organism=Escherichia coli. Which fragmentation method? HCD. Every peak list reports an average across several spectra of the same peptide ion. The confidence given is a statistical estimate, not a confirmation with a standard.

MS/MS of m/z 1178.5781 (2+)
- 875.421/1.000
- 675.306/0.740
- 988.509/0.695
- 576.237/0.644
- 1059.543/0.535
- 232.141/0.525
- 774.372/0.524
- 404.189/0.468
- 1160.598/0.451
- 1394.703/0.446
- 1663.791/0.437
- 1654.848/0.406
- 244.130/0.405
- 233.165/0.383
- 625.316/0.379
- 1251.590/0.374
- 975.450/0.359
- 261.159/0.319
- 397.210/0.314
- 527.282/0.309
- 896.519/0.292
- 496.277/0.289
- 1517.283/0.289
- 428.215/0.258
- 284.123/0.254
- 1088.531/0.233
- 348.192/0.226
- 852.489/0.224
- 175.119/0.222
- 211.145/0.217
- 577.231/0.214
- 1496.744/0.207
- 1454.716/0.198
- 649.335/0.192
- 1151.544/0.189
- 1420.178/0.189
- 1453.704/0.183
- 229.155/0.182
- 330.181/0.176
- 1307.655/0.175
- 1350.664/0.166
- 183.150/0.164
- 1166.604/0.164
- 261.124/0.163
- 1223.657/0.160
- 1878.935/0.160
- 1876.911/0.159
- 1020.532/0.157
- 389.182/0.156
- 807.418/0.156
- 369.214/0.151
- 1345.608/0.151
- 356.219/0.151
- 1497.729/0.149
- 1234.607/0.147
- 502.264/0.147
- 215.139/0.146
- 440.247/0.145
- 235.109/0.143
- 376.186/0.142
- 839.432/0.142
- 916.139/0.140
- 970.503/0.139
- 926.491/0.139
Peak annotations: 175.119 -> y(1) | 356.219 -> b(3) | 975.450 -> y(9) | 1088.531 -> y(10) | 1251.590 -> y(11) | 1350.664 -> y(12)
Shortlist:
#1 ILELYMNEVYLGQSGDNEIR (fairly high)
Modifications: none
Molecular formula: C103H162N26O35S
Bonds covered: 6 of 19
Protein: Penicillin-binding protein 1B (mrcB, P02919)
Protein's organism: Escherichia coli
Order taken from the database: I1-E3, L4-E8, G12-I19